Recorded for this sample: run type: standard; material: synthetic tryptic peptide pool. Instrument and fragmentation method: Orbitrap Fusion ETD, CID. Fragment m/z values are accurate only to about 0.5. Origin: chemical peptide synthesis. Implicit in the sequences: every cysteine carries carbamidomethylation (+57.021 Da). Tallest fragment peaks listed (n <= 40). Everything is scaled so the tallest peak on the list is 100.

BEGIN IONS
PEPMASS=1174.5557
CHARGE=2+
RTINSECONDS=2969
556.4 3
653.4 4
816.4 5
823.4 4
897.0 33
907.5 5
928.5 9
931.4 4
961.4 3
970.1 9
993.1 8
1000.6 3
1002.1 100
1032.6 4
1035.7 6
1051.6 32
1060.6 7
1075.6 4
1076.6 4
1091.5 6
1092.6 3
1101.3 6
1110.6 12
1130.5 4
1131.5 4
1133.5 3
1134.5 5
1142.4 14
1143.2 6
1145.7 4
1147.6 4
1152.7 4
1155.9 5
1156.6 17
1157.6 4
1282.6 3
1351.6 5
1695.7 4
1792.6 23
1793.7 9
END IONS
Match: VFVPLPGSTVM(+15.99)LCDYKFDDE
Certainty: 0.90
PTMs: oxidation on M11
Elemental formula: C106H158N22O34S2
Monoisotopic mass: 2347.0752 Da
Error: +9.2 ppm
Bonds covered: 7 of 19
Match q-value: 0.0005
Neutral mass: 2347.097 Da
Cleavage: one end was not made by the enzyme
Order taken from the database: V1-F2, P4-L5, P6-V10, M11-L12, Y15-E20
Peak assignments:
816.4: y6+
931.4: y7+ +D
1091.5: y8+ +C
1351.6: y10+ +M(+15.99)L
1792.6: y15+
897.0: y15++
1002.1: y17++ +PL
1051.6: y18++ +V
556.4: b5+
993.1: y17-H2O++
1092.6: y8+ iso1
1793.7: y15+ iso1